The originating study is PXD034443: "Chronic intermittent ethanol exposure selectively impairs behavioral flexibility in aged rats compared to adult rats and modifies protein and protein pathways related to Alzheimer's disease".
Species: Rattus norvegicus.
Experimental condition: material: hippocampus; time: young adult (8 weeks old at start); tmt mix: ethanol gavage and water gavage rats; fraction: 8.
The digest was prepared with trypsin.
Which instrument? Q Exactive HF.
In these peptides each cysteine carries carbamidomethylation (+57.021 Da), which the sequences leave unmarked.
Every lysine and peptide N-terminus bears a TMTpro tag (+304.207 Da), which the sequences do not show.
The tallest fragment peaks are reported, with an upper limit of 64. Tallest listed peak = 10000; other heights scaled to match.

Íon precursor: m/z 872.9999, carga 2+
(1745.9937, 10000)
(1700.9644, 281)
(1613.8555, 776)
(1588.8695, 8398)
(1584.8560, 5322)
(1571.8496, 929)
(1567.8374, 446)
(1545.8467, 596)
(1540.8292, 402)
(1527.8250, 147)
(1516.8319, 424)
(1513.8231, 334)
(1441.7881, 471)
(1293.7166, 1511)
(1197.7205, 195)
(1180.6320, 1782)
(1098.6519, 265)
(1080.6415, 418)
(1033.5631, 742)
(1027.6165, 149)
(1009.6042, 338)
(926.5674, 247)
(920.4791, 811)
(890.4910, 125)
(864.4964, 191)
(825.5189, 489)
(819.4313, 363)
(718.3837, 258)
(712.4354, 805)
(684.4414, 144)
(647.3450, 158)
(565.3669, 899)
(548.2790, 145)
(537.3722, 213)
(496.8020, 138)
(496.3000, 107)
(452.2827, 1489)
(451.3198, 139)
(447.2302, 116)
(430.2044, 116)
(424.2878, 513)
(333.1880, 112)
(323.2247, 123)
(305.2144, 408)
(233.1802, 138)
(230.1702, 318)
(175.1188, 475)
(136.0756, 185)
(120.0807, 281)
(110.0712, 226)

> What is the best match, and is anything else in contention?
* FIFLTTAVTNSAR - 0.99

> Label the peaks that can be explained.
175.12 y(1); 333.19 y(3); 447.23 y(4); 548.28 y(5); 647.35 y(6); 718.38 y(7); 819.43 y(8); 920.48 y(9); 1033.56 y(10); 1180.63 y(11); 1293.72 y(12); 452.28 b(1); 565.37 b(2); 712.44 b(3); 825.52 b(4); 926.57 b(5); 1027.62 b(6); 1098.65 b(7); 1197.72 b(8); 430.20 y(4)-NH3; 1009.60 b(6)-H2O; 1080.64 b(7)-H2O; 424.29 a(1); 537.37 a(2); 684.44 a(3); 120.08 Imm-F; 305.21 cleaved tag

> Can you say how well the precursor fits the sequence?
From the calculated m/z, 872.9995, an error of +0.5 ppm follows.

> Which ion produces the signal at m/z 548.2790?
What appears at m/z 548.2790 is y(5), namely the last 5 residues (TNSAR), charge 1+.